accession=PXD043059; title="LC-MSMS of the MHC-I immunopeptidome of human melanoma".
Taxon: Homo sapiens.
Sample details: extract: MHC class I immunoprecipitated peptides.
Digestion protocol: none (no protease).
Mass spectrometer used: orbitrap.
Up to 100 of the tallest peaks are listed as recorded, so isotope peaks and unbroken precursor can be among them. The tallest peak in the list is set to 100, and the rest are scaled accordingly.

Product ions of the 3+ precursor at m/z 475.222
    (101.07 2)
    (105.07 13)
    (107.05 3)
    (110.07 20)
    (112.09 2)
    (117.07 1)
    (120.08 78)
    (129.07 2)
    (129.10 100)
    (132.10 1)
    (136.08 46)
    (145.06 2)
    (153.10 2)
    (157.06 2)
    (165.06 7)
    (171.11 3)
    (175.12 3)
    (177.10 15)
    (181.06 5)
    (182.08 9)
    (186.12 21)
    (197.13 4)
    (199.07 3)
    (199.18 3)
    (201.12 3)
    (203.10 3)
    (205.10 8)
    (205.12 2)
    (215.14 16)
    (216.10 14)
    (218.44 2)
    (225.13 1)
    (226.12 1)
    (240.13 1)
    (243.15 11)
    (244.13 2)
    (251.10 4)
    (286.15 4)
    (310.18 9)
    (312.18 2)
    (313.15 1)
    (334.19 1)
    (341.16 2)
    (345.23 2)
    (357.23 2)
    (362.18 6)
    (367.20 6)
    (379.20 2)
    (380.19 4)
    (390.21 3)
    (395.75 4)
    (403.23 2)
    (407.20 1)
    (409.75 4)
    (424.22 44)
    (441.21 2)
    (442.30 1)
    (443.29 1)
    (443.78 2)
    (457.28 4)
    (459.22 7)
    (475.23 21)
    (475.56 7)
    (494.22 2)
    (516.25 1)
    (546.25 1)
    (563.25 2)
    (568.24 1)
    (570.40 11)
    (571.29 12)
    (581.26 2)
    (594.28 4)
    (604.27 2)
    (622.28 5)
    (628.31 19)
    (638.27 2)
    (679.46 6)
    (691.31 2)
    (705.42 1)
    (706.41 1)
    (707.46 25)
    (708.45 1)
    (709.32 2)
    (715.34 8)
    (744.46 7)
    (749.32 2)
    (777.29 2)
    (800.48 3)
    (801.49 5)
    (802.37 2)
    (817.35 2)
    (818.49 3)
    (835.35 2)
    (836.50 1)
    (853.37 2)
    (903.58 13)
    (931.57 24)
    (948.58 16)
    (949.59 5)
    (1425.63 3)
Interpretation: SQKDYSSGFGGKY - 0.99
PTMs: none | Theoretical neutral mass: 1422.6416 Da | Explained intensity: 38% | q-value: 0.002 | Taxon: Homo sapiens | Precursor neutral mass: 1422.644 Da | Order taken from the database: S1-Q2, K3-D4
Peak assignments:
| m/z | ion |
|---|---|
| 120.08 | imm(F) |
| 136.08 | imm(Y) |
| 424.22 | y4 |
| 628.31 | y6 |
| 216.10 | b2 |
| 571.29 | y5 |
| 243.15 | internal GGK |
| 182.08 | y1 |
| 310.18 | y2 |
| 715.34 | y7 |
| 459.22 | b4 |
| 367.20 | y3 |
| 622.28 | b5 |
| 286.15 | y5++ |
| 199.07 | b2-NH3 |
| 390.21 | internal FGGK |
| 101.07 | imm(Q) |
| 853.37 | b8 |
| 709.32 | b6 |
| 494.22 | internal KDYS |
| 441.21 | b4-H2O |
| 691.31 | b6-H2O |
| 604.27 | b5-H2O |
| 407.20 | y4-NH3 |